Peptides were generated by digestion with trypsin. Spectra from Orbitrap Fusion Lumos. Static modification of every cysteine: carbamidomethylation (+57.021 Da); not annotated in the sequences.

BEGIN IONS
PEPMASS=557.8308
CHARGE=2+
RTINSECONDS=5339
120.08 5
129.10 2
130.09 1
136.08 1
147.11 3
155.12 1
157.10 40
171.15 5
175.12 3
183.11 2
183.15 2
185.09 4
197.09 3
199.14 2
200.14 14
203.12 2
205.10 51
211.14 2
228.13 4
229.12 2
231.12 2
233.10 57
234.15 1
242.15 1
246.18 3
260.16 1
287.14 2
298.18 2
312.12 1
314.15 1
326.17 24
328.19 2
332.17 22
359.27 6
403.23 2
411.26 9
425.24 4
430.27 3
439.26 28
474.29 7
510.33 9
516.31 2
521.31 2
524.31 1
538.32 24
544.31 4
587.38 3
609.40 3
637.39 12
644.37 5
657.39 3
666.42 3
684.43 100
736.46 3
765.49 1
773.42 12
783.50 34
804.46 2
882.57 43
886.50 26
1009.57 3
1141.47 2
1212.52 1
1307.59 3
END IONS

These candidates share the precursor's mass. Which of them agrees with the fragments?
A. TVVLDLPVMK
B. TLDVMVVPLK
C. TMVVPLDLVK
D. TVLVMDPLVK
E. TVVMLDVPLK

C fits best. Count of matched b and y ions: 1 for A, 1 for B, 10 for C, 4 for D and 3 for E.

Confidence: very strong
Fragment ions: 147.11 is y1, 246.18 is y2, 359.27 is y3, 474.29 is y4, 587.38 is y5, 684.43 is y6, 783.50 is y7, 882.57 is y8, 233.10 is b2, 332.17 is b3, 129.10 is y1-18, 130.09 is y1-17, 666.42 is y6-18, 765.49 is y7-18, 314.15 is b3-18, 205.10 is a2, 171.15 is int VV-28, 183.15 is int PL-28, 199.14 is int VV, 203.12 is int MV-28, 211.14 is int PL, 229.12 is int LD, 231.12 is int MV, 326.17 is int PLD, 328.19 is int DLV, 425.24 is int VPLD, 439.26 is int PLDL, 538.32 is int PLDLV